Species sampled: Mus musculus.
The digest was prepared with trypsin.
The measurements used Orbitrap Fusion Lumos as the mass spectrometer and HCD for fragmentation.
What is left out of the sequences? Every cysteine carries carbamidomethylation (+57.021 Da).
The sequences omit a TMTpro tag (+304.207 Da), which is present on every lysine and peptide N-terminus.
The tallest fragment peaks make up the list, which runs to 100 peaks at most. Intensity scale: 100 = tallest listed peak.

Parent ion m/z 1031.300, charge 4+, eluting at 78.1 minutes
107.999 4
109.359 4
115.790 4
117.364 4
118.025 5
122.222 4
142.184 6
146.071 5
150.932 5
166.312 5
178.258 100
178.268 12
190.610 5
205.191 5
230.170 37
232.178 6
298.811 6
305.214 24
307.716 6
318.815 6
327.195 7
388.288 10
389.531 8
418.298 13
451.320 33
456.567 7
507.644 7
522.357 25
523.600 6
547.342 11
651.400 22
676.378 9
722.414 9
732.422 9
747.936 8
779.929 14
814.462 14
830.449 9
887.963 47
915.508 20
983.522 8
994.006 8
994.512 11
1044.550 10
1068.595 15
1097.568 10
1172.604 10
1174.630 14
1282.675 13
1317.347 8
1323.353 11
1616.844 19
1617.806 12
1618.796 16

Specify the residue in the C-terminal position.
That is lysine (K).

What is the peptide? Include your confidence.
LEEMGFKDTDPDSKPFSLQETYEAK
Probability: 99%

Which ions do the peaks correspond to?
305.21 is whole tag | 418.30 is b1+ | 451.32 is y1+ | 522.36 is y2+ | 547.34 is b2+ | 651.40 is y3+ | 676.38 is b3+ | 722.41 is b7++ | 732.42 is internal-PDSK | 779.93 is b8++ | 814.46 is y4+ | 830.45 is b9++ | 887.96 is b10++ | 915.51 is y5+ | 994.01 is b12++ | 994.51 is b12++ 13C | 1044.55 is y6+ | 1068.60 is y13++ | 1172.60 is y7+ | 1174.63 is y15++ | 1282.68 is y17++ | 1616.84 is y11+

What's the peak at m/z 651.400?
mz=651.400; ion=y3+; description=the last 3 residues (EAK), charge 1+

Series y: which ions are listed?
y1, y2, y3, y4, y5, y6, y7, y11, y13, y15 and y17.

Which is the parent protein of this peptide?
Septin-6 (Septin6, Q9R1T4), residues 303 to 327; it is shared, with other genes numbering 1.